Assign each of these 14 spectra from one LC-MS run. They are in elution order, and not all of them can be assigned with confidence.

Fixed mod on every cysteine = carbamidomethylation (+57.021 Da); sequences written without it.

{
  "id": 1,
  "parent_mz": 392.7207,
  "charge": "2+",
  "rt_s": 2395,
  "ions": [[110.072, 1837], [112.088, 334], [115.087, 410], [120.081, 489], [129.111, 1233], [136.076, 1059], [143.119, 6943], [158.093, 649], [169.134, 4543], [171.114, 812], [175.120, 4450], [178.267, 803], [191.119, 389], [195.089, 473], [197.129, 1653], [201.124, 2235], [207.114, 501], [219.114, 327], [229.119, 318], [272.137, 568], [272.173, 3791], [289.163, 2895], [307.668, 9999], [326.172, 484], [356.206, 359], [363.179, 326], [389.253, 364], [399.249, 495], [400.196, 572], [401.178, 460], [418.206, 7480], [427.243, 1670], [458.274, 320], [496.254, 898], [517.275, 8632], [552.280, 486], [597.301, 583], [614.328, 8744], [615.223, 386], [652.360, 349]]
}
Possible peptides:
- GLPVENR | 0.90
Elemental formula: C33H57N11O11
Protein: histidine kinase (ntrY, Q2K8U9)
Residues: 674-680
Residues the ladder does not order: G1-L2
Assigned peaks: imm R-NH3 at 112.088, a2 at 143.119, y1-NH3 at 158.093, internal-PV-CO at 169.134, b2 at 171.114, y1 at 175.120, internal-PV at 197.129, internal-VE-CO at 201.124, internal-VE at 229.119, y2-NH3 at 272.137, y2 at 289.163, y5 2+ at 307.668, internal-PVE at 326.172, y3-H2O at 400.196, y3-NH3 at 401.178, y3 at 418.206, y4 at 517.275, y5-NH3 at 597.301, y5 at 614.328

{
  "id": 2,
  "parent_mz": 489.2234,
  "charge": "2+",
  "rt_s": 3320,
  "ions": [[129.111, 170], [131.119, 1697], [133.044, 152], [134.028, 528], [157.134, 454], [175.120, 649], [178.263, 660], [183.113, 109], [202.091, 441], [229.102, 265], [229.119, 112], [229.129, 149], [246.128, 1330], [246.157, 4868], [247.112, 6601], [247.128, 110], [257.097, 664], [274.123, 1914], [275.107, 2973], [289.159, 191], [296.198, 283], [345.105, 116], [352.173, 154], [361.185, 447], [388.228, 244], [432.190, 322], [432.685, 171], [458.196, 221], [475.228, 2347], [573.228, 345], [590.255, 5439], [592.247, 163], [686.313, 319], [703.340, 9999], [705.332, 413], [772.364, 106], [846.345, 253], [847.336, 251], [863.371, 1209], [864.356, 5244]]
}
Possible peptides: no confident match
Some peaks fit a peptide that may have been co-isolated: LCIDNDAR, charge 2, m/z 488.73; its peaks: y1 at 175.120, y2 at 246.157, b2 at 274.123, y3 at 361.185, y4 at 475.228, y5 at 590.255, y6 at 703.340, y7 at 863.371

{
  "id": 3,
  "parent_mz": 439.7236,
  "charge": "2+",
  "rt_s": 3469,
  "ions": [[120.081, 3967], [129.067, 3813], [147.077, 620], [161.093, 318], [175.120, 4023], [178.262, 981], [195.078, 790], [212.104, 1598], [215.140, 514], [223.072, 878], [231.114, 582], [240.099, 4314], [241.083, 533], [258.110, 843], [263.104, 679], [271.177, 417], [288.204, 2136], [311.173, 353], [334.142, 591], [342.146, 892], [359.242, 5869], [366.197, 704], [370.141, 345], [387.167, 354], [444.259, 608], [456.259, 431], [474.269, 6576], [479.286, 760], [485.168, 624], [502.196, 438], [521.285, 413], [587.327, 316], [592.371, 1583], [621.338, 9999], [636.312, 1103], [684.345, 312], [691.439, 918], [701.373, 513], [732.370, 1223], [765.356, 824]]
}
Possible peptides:
- EQFDAIR | 0.95
Elemental formula: C38H59N11O13
Protein: Probable oxidoreductase protein (RHE_CH00449, Q2KD16)
Residues: 143-149
Residues the ladder does not order: E1-Q2
Assigned peaks: imm F at 120.081, y1 at 175.120, b2-H2O at 240.099, b2-NH3 at 241.083, b2 at 258.110, internal-FD at 263.104, y2-NH3 at 271.177, y2 at 288.204, y5 2+ at 311.173, internal-FDA at 334.142, y3 at 359.242, y6-H2O 2+ at 366.197, b3-H2O at 387.167, y4-H2O at 456.259, y4 at 474.269, b4-H2O at 502.196, y5 at 621.338, y6-NH3 at 732.370

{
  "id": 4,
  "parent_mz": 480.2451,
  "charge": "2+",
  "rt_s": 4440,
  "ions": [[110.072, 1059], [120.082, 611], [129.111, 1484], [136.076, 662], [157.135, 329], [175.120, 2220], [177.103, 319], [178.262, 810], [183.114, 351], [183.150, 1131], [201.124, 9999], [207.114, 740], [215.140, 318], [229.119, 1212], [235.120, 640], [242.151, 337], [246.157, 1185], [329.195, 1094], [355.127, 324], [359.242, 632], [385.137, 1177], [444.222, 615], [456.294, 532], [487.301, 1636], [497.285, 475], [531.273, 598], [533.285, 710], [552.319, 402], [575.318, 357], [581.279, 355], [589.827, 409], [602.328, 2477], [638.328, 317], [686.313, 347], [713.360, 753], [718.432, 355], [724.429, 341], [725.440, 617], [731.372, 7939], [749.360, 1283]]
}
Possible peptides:
- DIEDQLAR | 0.95
Elemental formula: C39H66N12O16
Protein: Hypothetical conserved protein (RHE_PF00386, Q2JYR0)
Residues: 207-214
Residues the ladder does not order: D1-I2
Assigned peaks: y1 at 175.120, a2 at 201.124, b2 at 229.119, internal-QL at 242.151, y2 at 246.157, y3 at 359.242, y4 at 487.301, y5 at 602.328, y6-H2O at 713.360, y6 at 731.372

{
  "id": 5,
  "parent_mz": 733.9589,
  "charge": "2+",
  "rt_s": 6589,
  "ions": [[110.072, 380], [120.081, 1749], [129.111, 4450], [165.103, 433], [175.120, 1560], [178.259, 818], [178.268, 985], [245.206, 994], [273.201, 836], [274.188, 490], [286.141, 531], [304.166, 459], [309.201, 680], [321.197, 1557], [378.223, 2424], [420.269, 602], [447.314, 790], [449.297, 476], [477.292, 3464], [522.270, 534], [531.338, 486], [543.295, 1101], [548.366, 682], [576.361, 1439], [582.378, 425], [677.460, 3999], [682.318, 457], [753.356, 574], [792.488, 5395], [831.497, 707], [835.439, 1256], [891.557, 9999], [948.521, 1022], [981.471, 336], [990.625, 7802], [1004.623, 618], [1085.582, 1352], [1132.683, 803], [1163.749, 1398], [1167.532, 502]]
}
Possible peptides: unassigned

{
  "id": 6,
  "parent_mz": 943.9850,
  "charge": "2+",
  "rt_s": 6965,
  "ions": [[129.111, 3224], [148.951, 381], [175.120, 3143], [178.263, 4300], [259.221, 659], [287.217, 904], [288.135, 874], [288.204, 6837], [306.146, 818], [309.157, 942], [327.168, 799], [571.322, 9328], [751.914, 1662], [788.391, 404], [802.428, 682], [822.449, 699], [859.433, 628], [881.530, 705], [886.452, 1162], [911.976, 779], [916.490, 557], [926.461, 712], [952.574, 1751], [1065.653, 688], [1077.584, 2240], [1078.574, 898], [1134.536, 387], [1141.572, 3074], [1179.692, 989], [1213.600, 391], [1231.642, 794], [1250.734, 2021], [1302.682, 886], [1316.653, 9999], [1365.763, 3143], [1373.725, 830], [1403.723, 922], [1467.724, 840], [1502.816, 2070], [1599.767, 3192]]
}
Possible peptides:
- FRAEGLIETSPDPADLR | 0.75
- another sequence or form | 0.25
Assigned peaks: y1 at 175.120, y2 at 288.204, y5 at 571.322, b8 at 916.490, y11 at 1213.600, b12 at 1316.653, b14-NH3 at 1467.724, b15 at 1599.767

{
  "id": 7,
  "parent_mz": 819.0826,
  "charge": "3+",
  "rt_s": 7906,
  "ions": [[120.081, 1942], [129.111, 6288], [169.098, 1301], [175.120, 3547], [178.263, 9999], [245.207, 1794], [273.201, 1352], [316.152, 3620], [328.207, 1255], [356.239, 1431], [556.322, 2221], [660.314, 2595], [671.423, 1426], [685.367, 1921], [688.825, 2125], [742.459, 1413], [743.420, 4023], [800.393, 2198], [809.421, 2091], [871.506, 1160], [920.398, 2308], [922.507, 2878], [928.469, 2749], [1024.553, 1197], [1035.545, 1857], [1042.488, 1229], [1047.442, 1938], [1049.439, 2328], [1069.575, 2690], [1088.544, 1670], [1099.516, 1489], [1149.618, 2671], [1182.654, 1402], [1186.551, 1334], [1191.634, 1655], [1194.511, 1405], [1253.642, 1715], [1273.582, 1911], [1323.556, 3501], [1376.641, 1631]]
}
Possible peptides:
- STLEAHGIIFLSSGNQDEGGPGIR | 0.90
Elemental formula: C105H167N31O37
Protein: Hypothetical conserved protein (RHE_CH01551, Q2K9Y3)
Residues: 52-75
Residues the ladder does not order: S1-I8, N15-Q16, G19-I23
Assigned peaks: imm F at 120.081, y1 at 175.120, y6 at 556.322, y7 at 685.367, y8 at 800.393, b8 at 809.421, b9 at 922.507, y10 at 1042.488, b10 at 1069.575, y11 at 1099.516, b11 at 1182.654, y12 at 1186.551, y13 at 1273.582

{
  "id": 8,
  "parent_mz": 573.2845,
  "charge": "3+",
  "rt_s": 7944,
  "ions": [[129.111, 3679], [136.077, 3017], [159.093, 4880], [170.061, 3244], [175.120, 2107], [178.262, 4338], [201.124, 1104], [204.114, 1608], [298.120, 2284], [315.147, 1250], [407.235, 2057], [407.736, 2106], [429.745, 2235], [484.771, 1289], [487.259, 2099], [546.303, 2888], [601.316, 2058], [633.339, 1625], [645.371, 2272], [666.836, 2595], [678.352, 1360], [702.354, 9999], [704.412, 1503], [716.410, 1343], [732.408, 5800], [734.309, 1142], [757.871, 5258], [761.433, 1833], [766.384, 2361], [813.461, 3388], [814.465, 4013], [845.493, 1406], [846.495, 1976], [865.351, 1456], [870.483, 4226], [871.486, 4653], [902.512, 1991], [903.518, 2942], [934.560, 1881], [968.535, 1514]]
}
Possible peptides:
- WQAMLDDVADEIRR | 0.90
- WQAMLDDVAEDIRR | 0.10
Another sequence also explains some of the peaks.
Elemental formula: C73H116N22O24S
Protein: Hypothetical conserved protein (RHE_CH04013, Q2K329)
Residues: 196-209
Residues the ladder does not order: L5-D6, V8-R13
Assigned peaks for the leading candidate: imm W at 159.093, y1 at 175.120, b2-NH3 at 298.120, b2 at 315.147, y7 2+ at 429.745, y8 2+ at 487.259, y10 2+ at 601.316, y11 2+ at 666.836, y12 2+ at 702.354, y13-NH3 2+ at 757.871, y13 2+ at 766.384
Further peaks fit a co-eluting peptide: RLDFTVIGPAVNVASR, charge 3, m/z 572.33; its peaks: y5 at 546.303, b5 at 633.339, y6 at 645.371, y7 at 716.410, b6 at 732.408, y8 at 813.461, b7 at 845.493, y9 at 870.483, b8 at 902.512

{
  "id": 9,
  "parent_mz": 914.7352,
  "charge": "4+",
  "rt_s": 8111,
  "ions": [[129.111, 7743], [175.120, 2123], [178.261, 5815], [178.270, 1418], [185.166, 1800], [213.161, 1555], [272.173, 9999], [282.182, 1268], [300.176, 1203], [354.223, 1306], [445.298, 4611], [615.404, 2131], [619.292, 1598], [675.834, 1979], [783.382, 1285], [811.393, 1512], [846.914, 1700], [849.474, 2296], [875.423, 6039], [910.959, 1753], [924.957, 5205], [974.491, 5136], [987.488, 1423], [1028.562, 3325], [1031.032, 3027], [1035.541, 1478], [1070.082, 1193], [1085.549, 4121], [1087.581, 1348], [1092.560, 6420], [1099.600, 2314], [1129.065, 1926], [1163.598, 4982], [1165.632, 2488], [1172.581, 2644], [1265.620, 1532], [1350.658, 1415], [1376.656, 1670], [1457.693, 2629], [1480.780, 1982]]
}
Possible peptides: no peptide assigned

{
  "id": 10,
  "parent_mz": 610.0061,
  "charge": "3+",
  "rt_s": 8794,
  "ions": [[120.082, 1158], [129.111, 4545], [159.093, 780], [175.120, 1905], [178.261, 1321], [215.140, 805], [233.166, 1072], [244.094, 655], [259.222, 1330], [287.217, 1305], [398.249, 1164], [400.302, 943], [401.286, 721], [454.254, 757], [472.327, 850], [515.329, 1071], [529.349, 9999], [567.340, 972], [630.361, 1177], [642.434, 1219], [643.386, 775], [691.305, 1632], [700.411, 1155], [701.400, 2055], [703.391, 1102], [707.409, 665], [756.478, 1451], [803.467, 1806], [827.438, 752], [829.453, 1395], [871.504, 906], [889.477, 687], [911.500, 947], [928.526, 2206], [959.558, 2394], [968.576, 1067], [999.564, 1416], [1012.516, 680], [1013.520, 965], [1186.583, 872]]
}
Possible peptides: not identified

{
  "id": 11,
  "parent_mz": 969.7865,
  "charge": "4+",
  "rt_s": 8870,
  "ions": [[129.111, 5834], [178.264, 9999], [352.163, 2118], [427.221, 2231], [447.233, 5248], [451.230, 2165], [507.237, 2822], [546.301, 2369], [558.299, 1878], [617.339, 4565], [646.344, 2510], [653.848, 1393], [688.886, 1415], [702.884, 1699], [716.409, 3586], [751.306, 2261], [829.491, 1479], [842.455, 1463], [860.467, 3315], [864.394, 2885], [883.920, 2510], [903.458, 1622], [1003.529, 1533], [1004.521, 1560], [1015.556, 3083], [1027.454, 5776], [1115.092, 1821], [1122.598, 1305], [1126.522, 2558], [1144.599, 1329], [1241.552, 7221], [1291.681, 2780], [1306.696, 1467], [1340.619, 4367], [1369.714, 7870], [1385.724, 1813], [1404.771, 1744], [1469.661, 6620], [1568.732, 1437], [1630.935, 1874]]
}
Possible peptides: no confident match

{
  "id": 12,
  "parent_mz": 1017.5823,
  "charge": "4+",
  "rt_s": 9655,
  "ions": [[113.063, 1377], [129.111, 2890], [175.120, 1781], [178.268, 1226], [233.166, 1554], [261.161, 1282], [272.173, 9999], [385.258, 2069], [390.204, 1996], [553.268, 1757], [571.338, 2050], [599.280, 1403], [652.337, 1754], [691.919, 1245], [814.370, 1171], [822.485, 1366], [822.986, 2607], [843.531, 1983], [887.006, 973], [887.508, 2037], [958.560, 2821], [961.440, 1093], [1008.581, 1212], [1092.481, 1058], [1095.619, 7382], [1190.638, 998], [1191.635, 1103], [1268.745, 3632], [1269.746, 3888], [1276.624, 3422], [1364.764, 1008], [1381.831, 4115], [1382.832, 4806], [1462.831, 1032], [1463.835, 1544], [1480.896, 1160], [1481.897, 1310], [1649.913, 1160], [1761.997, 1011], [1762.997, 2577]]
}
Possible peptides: not identified

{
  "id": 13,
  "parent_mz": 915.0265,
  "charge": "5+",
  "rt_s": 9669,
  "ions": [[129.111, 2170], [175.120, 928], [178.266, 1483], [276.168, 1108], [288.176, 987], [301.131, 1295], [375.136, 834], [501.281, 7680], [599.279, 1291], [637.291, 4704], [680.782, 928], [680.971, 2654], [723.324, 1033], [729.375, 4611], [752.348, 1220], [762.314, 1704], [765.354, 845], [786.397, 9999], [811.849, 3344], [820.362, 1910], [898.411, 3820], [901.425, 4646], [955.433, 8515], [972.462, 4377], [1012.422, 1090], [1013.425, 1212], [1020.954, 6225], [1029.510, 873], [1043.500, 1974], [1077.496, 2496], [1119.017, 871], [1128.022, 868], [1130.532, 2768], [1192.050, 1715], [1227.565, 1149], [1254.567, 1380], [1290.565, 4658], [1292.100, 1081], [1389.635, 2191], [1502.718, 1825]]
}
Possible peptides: unknown

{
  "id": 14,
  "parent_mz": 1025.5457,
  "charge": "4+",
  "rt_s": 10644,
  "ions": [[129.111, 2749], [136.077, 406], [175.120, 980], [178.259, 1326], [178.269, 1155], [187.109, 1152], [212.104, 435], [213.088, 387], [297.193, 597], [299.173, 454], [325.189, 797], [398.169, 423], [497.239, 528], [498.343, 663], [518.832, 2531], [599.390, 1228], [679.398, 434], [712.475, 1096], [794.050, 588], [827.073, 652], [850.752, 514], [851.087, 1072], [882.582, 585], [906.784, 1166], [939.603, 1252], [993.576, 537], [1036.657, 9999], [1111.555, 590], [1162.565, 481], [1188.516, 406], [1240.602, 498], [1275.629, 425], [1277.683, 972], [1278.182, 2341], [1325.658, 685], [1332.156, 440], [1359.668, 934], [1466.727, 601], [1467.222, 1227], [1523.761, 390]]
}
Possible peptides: unknown

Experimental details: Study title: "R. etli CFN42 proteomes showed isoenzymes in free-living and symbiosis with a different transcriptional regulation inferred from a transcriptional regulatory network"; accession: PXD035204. Organism(s): Rhizobium etli CFN 42. Comparative proteomics of Rhizobium etli CFN42 grown free-living for 6 h in ammonium-succinate minimal medium versus bacteroids isolated from Phaseolus vulgaris nodules at 18 days post-inoculation. Protein profiles were used to identify condition-specific isoenzymes and to infer transcriptional regulatory networks for each state. Cells lysed in urea/CHAPS, reduced, alkylated with IAA, ethanol-precipitated, lysines chemically acetylated, trypsin-digested, SDC removed; nano-LC-MS/MS on Orbitrap, MaxQuant label-free identification. Sample conditions: strain: CFN42; material: bacteroids from root nodules; setting: symbiosis with Phaseolus vulgaris; time: 18 days post-inoculation. Proteins were cut into peptides with trypsin. Run on LTQ, fragmented with HCD.